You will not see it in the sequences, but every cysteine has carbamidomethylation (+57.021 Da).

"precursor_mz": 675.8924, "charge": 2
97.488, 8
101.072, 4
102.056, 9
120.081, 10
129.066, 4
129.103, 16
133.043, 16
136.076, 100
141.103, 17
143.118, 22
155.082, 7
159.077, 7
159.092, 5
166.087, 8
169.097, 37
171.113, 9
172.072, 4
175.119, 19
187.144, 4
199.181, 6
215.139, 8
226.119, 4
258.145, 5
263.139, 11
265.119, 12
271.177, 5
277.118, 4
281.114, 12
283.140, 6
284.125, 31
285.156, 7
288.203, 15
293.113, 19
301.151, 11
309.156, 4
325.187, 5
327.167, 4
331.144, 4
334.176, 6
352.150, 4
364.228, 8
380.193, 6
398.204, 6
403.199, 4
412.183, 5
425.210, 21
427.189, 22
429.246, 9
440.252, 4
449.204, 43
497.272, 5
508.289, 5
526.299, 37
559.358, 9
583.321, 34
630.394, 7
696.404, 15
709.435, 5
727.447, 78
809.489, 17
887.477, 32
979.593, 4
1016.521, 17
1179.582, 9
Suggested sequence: TGVNGILLGPPGAGK
Est. probability: 90%
Competing matches: none
Elemental formula: C60H103N17O18; Mass error: +2.6 ppm; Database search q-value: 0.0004; Order taken from the database: T1-G2, G5-I6, P11-K15
Identified fragments: y1-H2O 129.103, b2 159.077, b3 258.145, b5-NH3 412.183, y5 429.246, y6 526.299, y7 583.321, y8 696.404, y9 809.489, y11 979.593
Probable co-eluting peptide: GIYECPAGTILR, 2+, precursor 675.35. Ions: b2 171.113, y1 175.119, y2 288.203, b3 334.176, y5 559.358, y6 630.394, y7 727.447, y8 887.477, y9 1016.521, y10 1179.582

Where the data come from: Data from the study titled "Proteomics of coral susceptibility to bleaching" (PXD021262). Conditions of this sample: organism: Montipora capitata; material: coral tissue and skeletal matrix. Proteins were subjected to digestion with trypsin. Precursors were fragmented using HCD; instrument: Q Exactive.